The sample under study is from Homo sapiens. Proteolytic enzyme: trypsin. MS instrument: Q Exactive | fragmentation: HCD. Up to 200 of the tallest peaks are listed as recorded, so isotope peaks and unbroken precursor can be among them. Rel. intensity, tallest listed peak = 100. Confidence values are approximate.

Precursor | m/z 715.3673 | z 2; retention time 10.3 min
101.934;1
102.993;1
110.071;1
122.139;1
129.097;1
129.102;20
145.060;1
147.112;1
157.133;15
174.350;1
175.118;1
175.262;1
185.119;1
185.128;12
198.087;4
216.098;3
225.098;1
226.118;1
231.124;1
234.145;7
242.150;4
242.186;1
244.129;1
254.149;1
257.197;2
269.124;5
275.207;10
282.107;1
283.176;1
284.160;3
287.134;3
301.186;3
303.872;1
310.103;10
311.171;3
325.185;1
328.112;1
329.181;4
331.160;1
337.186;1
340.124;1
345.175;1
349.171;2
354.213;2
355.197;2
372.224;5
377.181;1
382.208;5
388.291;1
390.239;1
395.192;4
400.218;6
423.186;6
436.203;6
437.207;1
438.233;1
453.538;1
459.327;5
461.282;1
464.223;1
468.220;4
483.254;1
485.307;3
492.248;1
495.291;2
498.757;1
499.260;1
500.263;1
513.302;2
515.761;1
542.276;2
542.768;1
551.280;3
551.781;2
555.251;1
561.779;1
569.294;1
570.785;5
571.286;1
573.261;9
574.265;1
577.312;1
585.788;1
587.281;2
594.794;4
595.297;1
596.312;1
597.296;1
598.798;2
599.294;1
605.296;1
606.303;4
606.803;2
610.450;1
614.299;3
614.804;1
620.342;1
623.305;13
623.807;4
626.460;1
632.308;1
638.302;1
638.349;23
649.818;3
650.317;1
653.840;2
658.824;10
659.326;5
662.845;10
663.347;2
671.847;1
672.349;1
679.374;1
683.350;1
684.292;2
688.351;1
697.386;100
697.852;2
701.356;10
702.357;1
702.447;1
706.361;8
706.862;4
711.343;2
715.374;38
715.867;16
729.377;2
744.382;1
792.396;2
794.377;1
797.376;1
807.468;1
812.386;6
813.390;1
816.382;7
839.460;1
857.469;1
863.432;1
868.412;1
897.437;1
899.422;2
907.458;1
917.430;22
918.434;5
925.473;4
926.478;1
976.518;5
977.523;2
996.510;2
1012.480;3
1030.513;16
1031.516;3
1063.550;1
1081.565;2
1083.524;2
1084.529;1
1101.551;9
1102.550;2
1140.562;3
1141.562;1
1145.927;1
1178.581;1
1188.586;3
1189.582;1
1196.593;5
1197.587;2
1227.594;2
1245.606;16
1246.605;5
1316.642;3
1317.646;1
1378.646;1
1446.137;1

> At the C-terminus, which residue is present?
S, serine.

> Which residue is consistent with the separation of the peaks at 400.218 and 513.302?
Here the gap is 113.084, a match for leucine or isoleucine (L/I) with its residue mass of 113.084.

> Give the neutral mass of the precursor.
The m/z less the proton mass (1.00728), all multiplied by 2, is 1428.720 Da.

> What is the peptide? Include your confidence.
LAGSALTDKHSDKS
How sure: almost certain

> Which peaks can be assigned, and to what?
imm. H (110.071), GS internal (145.060), a_2 (157.133), b_2 (185.128), AGS-H2O internal (198.087), AGS internal (216.098), HS internal (225.098), y_2 (234.145), b_3 (242.150), DK internal (244.129), AGSA internal (287.134), a_4 (301.186), b_4-H2O (311.171), b_4 (329.181), y_3-H2O (331.160), HSD internal (340.124), TDK internal (345.175), y_3 (349.171), a_5 (372.224), b_5-H2O (382.208), b_5 (400.218), y_4 (436.203), y_4 isotope (437.207), DKHS internal (468.220), a_6 (485.307), b_6-H2O (495.291), b_6 (513.302), y_9++ (515.761), y_10-H2O++ (542.276), y_10-NH3++ (542.768), y_10++ (551.280), y_10++ isotope (551.781), y_5-H2O (555.251), y_5 (573.261), y_5 isotope (574.265), y_11-H2O++ (585.788), y_11++ (594.794), y_11++ isotope (595.297), b_12++ (598.798), y_12-H2O++ (614.299), y_12-H2O++ isotope (614.804), y_12++ (623.305), y_12++ isotope (623.807), y_13-H2O++ (649.818), y_13-H2O++ isotope (650.317), b_13-H2O++ (653.840), y_13++ (658.824), y_13++ isotope (659.326), b_13++ (662.845), b_13++ isotope (663.347), y_6-H2O (683.350), y_6 (701.356), y_6 isotope (702.357), prec-H2O++ (706.361), prec-H2O++ isotope (706.862), b_8 (729.377), y_7 (816.382), b_9-H2O (839.460), b_9 (857.469), y_8-H2O (899.422), y_8 (917.430), y_8 isotope (918.434), b_10-H2O (976.518), b_10-H2O isotope (977.523), y_9 (1030.513), y_9 isotope (1031.516), b_11-H2O (1063.550), b_11 (1081.565), y_10 (1101.551), y_10 isotope (1102.550), b_12-H2O (1178.581), y_11 (1188.586), y_11 isotope (1189.582), b_12 (1196.593), b_12 isotope (1197.587), y_12-H2O (1227.594), y_12 (1245.606), y_12 isotope (1246.605), y_13 (1316.642), y_13 isotope (1317.646)

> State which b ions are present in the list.
b2, b3, b4, b5, b6, b8, b9, b11, b12 and b13.